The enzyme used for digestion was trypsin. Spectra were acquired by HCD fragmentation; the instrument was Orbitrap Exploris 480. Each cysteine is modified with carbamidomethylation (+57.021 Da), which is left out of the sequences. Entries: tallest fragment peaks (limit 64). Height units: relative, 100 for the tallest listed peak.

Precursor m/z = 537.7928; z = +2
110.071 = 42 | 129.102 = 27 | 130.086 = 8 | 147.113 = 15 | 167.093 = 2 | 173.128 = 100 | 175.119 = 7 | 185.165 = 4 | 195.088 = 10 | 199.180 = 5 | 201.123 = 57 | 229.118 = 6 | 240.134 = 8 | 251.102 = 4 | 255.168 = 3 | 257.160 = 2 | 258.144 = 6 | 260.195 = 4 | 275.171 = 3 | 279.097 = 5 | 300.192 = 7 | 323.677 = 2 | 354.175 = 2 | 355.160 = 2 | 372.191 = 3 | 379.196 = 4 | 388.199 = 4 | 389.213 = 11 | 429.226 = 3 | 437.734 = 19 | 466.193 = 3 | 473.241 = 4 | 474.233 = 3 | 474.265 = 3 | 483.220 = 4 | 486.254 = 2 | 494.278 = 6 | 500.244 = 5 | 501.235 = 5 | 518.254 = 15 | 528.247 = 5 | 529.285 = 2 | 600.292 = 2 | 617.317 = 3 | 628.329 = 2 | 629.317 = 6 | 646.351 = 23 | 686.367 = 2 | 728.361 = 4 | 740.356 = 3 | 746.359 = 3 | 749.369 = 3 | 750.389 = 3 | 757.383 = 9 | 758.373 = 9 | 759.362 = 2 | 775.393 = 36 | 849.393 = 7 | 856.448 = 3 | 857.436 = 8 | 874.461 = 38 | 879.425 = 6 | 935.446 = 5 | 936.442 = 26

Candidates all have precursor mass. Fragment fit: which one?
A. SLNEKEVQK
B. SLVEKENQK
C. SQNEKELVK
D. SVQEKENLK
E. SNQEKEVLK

Candidate B. Matching b and y ions: 6 for A, 14 for B, 2 for C, 3 for D and 3 for E.

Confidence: near certain
Peak labels: 129.10 (y1-H2O), 130.09 (y1-NH3), 147.11 (y1), 173.13 (a2), 201.12 (b2), 229.12 (int. VE), 257.16 (y2-H2O), 258.14 (y2-NH3), 275.17 (y2), 300.19 (b3), 323.68 (y5 2+), 372.19 (y3-NH3), 379.20 (y6-H2O 2+), 388.20 (y6 2+), 389.21 (y3), 437.73 (y7 2+), 486.25 (int. VEKE), 494.28 (y8 2+), 500.24 (y4-H2O), 501.24 (y4-NH3), 518.25 (y4), 646.35 (y5), 686.37 (b6), 757.38 (y6-H2O), 758.37 (y6-NH3), 775.39 (y6), 856.45 (y7-H2O), 857.44 (y7-NH3), 874.46 (y7)